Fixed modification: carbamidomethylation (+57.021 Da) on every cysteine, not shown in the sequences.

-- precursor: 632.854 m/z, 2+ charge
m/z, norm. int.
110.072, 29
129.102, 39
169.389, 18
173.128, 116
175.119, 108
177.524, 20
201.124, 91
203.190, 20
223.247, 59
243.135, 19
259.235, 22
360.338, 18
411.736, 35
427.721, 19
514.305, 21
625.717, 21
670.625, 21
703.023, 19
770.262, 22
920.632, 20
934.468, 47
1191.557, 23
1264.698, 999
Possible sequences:
1) SLIEQYVTRR, high, 90%
PTMs: none; Elemental formula: C55H93N17O17; Share of listed intensity explained: 78%; Source protein: Threonine--tRNA ligase (thrS, A0A060HL75); Position in protein: 247-256; Taxon: Nitrososphaera viennensis
Annotation: 173.128 = a2, 175.119 = y1, 201.124 = b2, 411.736 = y6²⁺, 514.305 = y4-NH3, 934.468 = y7-NH3, 1264.698 = p

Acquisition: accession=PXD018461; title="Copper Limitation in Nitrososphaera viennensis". The analysed material came from Nitrososphaera viennensis EN76. Conditions of this sample: strain: EN76; material: cells; treatment: copper limitation (TETA chelator); time: 13 days; extract: TRIzol protein extract. Cleavage enzyme: trypsin. For these measurements the instrument was Q Exactive Plus. Multiply charged fragments may be listed at their singly charged m/z, since the data were charge-deconvoluted.